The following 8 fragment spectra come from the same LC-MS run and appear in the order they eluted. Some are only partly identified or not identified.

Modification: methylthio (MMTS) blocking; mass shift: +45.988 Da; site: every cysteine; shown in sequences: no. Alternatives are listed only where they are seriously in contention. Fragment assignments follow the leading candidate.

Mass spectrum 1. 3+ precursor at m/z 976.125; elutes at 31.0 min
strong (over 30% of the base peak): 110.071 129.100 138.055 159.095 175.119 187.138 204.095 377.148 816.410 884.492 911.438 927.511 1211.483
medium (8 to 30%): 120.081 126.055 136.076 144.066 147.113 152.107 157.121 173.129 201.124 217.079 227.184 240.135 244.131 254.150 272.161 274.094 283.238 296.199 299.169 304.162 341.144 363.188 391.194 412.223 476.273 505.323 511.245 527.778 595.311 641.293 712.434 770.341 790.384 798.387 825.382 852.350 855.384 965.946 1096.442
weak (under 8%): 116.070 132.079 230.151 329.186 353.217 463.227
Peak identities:
m/z 816.410: y7
m/z 884.492: b8
m/z 147.113: y1
m/z 825.382: y14++
m/z 476.273: y4
m/z 363.188: y3
m/z 712.434: b6
m/z 296.199: b3-H2O
m/z 173.129: a2
m/z 201.124: b2
Proposed sequence: LSIIERGDCIEKM[+15.9949]EADDKPQDLSEK as its M+2 isotope
Confidence in the match: 90%
Other possibilities: none close
Intensity explained: 18% | Neutral mass: 2925.353 Da (M+2 peak)

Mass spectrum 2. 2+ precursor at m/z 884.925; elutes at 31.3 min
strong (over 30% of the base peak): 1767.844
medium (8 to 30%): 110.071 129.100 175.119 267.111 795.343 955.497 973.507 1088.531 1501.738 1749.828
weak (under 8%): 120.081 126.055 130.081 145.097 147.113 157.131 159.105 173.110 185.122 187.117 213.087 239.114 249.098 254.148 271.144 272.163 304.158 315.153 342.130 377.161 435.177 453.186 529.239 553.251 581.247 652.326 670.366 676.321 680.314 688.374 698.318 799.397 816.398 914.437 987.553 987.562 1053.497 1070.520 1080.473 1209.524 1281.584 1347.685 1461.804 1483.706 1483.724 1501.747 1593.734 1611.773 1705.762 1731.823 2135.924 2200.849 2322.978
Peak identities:
m/z 1767.844: precursor
m/z 973.507: y8
m/z 795.343: b6
m/z 175.119: y1
m/z 267.111: b2
m/z 110.071: imm(H)
m/z 955.497: y8-H2O
m/z 1501.738: y12
m/z 1088.531: y9
m/z 1593.734: b13
m/z 581.247: b4
m/z 1070.520: y9-H2O
m/z 680.314: b5
m/z 688.374: y5
m/z 453.186: b3
m/z 239.114: a2
m/z 1080.473: b9
m/z 435.177: b3-H2O
m/z 670.366: y5-H2O
m/z 249.098: b2-H2O
m/z 553.251: a4
m/z 1483.724: y12-H2O
m/z 529.239: int. WQVN[+0.9840]
m/z 1209.524: b10
Proposed sequence: HEWQVN[+0.9840]GLDEIRDR as its M+1 isotope
Confidence in the match: 90%
Other possibilities: none close
Intensity explained: 66% | Neutral mass: 1767.835 Da (M+1 peak)

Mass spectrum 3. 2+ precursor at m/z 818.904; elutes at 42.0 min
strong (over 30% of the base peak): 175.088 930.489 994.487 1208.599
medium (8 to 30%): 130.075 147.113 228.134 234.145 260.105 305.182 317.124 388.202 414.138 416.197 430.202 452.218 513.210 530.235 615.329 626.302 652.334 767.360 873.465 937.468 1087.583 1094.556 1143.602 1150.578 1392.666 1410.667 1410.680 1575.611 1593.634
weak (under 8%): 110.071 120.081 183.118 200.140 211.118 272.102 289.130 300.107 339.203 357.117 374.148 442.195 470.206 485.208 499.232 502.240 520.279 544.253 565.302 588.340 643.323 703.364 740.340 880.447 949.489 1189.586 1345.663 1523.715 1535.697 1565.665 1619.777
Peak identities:
m/z 994.487: y10
m/z 930.489: y10-CH4SO
m/z 1143.602: y13-CH4SO
m/z 317.124: int. W[+15.9949]GG
m/z 767.360: y7
m/z 1150.578: y12
m/z 937.468: y9
m/z 452.218: y4
m/z 652.334: y6
m/z 228.134: b2
m/z 305.182: y3
m/z 147.113: y1
m/z 873.465: y9-CH4SO
m/z 234.145: y2
m/z 615.329: a6
m/z 880.447: y8
m/z 703.364: y7-CH4SO
m/z 643.323: b6
m/z 565.302: y5
m/z 588.340: y6-CH4SO
m/z 1523.715: y15
m/z 374.148: int. NW[+15.9949]G
m/z 544.253: b5
m/z 740.340: b8-NH3
m/z 1189.586: y13-H2O
m/z 470.206: b4-NH3
m/z 200.140: a2
Proposed sequence: INW[+15.9949]GGVGGIDSIM[+15.9949]ASK
Confidence in the match: 75%
Other possibilities: none of these (25%)
Neutral mass: 1635.793 Da

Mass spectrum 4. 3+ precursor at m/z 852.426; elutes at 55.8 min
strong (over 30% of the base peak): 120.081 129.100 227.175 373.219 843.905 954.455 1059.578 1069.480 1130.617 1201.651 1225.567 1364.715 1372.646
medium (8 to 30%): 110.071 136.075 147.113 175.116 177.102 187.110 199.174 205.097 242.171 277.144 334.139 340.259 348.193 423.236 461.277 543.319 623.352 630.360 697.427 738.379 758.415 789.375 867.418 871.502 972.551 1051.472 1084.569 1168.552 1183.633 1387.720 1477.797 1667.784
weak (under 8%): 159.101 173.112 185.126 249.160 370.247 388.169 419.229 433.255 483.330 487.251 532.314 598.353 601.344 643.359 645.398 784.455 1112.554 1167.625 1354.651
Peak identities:
m/z 1069.480: y9
m/z 1225.567: y11
m/z 120.081: imm(F)
m/z 954.455: y8
m/z 1372.646: y12
m/z 1084.569: b10
m/z 623.352: y5
m/z 1183.633: b11
m/z 175.116: y1
m/z 867.418: y7
m/z 738.379: y6
m/z 1168.552: y10
m/z 697.427: b6
m/z 1051.472: y9-H2O
m/z 1387.720: b13
m/z 348.193: int. SIF
m/z 242.171: b4++
m/z 423.236: y3
m/z 784.455: b7
m/z 370.247: b3
m/z 598.353: b5
m/z 483.330: b4
Proposed sequence: LKQIDVSN[+0.9840]GQVFGVN[+0.9840]SEDSIFTR
Confidence in the match: 85%
Other possibilities: LKQIDVSNGQ[+0.9840]VFGVN[+0.9840]SEDSIFTR (10%)
Intensity explained: 38% | Neutral mass: 2554.256 Da

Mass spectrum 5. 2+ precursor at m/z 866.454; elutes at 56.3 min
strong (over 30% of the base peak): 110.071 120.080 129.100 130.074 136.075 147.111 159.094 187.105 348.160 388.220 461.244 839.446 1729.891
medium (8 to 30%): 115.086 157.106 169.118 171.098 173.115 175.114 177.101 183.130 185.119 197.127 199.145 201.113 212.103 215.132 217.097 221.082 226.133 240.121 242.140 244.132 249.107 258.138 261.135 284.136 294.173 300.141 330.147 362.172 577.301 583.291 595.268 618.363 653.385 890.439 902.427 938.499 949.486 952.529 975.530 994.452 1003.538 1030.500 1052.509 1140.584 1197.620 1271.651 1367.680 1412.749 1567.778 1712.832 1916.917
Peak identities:
m/z 159.094: imm(W)
m/z 461.244: b4
m/z 348.160: b3
m/z 1271.651: y12
m/z 902.427: y8
m/z 1412.749: b13
m/z 330.147: b3-H2O
m/z 1140.584: y11-H2O
m/z 1030.500: y9
Proposed sequence: VTM[+15.9949]IIGAKPWLADVSD
Confidence in the match: 65%
Other possibilities: none of these (35%)
Neutral mass: 1730.893 Da

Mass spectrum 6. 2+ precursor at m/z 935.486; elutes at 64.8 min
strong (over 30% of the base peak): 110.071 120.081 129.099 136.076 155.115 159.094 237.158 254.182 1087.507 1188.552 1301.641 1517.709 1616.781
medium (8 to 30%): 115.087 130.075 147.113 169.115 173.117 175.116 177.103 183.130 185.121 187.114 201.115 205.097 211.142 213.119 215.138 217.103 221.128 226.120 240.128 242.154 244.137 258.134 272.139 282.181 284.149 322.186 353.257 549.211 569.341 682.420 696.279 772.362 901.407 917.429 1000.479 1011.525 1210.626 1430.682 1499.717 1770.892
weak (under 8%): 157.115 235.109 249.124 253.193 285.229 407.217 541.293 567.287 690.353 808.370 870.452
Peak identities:
m/z 1517.709: y13
m/z 1188.552: y10
m/z 1616.781: y14
m/z 120.081: imm(F)
m/z 1301.641: y11
m/z 1087.507: y9
m/z 237.158: b2-NH3
m/z 254.182: b2
m/z 901.407: y7
m/z 175.116: y1
m/z 1430.682: y12
m/z 1000.479: y8
m/z 772.362: y6
m/z 353.257: b3
m/z 682.420: b6
m/z 322.186: y2
m/z 1499.717: y13-H2O
m/z 215.138: int. LT
m/z 541.293: b10-NH3++
m/z 235.109: int. SF
Proposed sequence: [+26.0157]-VKVSELTSVESSFEFR
Confidence in the match: 80%
Other possibilities: none of these (20%)
Neutral mass: 1868.957 Da

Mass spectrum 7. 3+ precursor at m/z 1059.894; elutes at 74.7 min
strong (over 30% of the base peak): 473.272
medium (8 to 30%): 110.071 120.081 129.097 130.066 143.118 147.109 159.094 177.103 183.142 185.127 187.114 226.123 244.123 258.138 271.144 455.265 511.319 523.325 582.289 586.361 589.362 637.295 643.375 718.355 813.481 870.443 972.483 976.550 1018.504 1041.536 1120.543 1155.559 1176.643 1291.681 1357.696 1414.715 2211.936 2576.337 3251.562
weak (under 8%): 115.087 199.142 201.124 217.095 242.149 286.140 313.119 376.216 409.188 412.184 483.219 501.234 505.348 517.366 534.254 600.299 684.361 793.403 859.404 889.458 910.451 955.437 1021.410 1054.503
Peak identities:
m/z 473.272: y4
m/z 976.550: y8
m/z 143.118: a2
m/z 586.361: y5
m/z 1291.681: y11
m/z 2576.337: y22
m/z 455.265: y4-H2O
m/z 1176.643: y10
m/z 582.289: b6-H2O
m/z 813.481: y7
m/z 600.299: b6
m/z 501.234: b5
m/z 376.216: y3
m/z 483.219: b5-H2O
m/z 286.140: b3
m/z 684.361: int. PDKELT
Proposed sequence: AVDQSVILM[+15.9949]EPDKELTVDTVYNLLPTQK as its M+2 isotope
Confidence in the match: 85%
Other possibilities: AVDQSVILMEP[+15.9949]DKELTVDTVYNLLPTQK as its M+2 isotope (5%)
Intensity explained: 34% | Neutral mass: 3176.660 Da (M+2 peak)

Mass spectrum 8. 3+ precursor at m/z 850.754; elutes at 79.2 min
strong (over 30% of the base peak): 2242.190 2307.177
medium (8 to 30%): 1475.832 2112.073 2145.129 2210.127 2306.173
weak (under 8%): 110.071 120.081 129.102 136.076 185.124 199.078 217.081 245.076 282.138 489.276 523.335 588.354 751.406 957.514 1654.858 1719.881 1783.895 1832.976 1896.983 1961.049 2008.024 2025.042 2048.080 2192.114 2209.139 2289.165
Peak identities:
m/z 2242.190: y20-CH4SO
m/z 2145.129: y19-CH4SO
m/z 1475.832: y13-CH4SO
m/z 2112.073: y18
m/z 2306.173: y20
m/z 1896.983: y16
m/z 2209.139: y19
m/z 2048.080: y18-CH4SO
m/z 1783.895: y15
m/z 2289.165: y20-NH3
m/z 217.081: a2
m/z 1832.976: y16-CH4SO
m/z 245.076: b2
m/z 2025.042: y17
m/z 1961.049: y17-CH4SO
m/z 1654.858: y14
m/z 2192.114: y19-NH3
m/z 2008.024: y17-NH3
m/z 136.076: imm(Y)
m/z 588.354: y5
m/z 751.406: y6
m/z 489.276: y4
Proposed sequence: DEPPSQLEDLRASLM[+15.9949]TYVSQVR
Confidence in the match: 90%
Other possibilities: none close
Intensity explained: 53% | Neutral mass: 2549.240 Da

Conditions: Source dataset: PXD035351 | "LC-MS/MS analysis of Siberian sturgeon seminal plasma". Organism of origin: Acipenser baerii. Seminal plasma by double centrifugation, 3 kDa concentration; TCEP reduction, MMTS alkylation, trypsin digestion, HLB desalting; Evosep One with C18 column, Orbitrap Exploris 480 DDA HCD, four MS1 ranges (350-600, 600-800, 800-1400, 350-1400 m/z). Digestion: trypsin. Acquisition was done on Orbitrap Exploris 480.